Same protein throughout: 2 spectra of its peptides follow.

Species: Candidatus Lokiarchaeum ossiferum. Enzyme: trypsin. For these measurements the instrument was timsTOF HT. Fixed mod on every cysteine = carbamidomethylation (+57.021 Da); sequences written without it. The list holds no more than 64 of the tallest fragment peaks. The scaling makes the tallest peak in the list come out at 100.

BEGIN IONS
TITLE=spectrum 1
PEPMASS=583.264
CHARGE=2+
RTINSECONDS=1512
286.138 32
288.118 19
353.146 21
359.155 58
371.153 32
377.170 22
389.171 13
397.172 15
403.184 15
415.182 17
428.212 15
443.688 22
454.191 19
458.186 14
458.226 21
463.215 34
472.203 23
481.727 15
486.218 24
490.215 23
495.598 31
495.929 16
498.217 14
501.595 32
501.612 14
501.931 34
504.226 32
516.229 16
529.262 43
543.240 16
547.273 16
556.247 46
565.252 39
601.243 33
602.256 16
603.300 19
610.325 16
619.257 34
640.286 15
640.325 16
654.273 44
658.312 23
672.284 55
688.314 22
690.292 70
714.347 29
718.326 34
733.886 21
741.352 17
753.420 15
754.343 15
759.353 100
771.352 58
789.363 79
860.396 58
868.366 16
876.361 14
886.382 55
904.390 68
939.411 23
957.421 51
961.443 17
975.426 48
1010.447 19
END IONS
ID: GETTTEAVDAAT (confident, 99%)
Ion assignments:
mz,ion
286.138,int(AVD)
288.118,b3
359.155,y4-H2O
371.153,b4-H2O
377.170,y4
389.171,b4
403.184,int(TTEA)
415.182,int(EAVD)
458.226,y5-H2O
472.203,b5-H2O
490.215,b5
529.262,y6-H2O
547.273,y6
601.243,b6-H2O
619.257,b6
672.284,b7-H2O
690.292,b7
759.353,y8-H2O
771.352,b8-H2O
789.363,b8
860.396,y9-H2O
886.382,b9-H2O
904.390,b9
957.421,b10-H2O
961.443,y10-H2O
975.426,b10

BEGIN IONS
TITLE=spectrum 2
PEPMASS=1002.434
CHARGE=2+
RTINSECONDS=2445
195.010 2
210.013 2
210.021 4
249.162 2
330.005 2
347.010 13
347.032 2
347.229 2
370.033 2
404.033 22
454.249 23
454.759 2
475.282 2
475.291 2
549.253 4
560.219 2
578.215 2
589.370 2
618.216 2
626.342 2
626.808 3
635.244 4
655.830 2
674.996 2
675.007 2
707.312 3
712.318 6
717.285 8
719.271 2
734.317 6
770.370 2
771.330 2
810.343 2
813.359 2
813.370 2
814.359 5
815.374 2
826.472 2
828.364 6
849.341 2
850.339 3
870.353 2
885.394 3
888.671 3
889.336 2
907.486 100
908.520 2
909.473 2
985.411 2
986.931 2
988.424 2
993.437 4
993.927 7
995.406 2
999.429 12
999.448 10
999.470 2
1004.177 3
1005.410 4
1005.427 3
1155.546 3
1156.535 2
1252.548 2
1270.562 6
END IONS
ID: YANDNGVDGVWTYDDATK (confident, 99%)
Ion assignments:
mz,ion
549.253,y5
560.219,b5-H2O
578.215,b5
618.216,b6-NH3
635.244,b6
712.318,y6
717.285,b7-NH3
734.317,b7
813.359,y7
828.364,y15++
849.341,b8
885.394,y16++
889.336,b9-NH3
993.437,precursor-H2O++
993.927,precursor-NH3++
999.448,y8
1005.427,b10
1155.546,y10
1252.548,y11-H2O
1270.562,y11

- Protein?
  Immunoglobulin G-binding protein G (spg, P06654, Streptococcus sp.).

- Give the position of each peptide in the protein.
  GETTTEAVDAAT (240-251), YANDNGVDGVWTYDDATK (329-346).

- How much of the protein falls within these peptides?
  The sequence coverage is 30 of 448 residues, equal to 7%.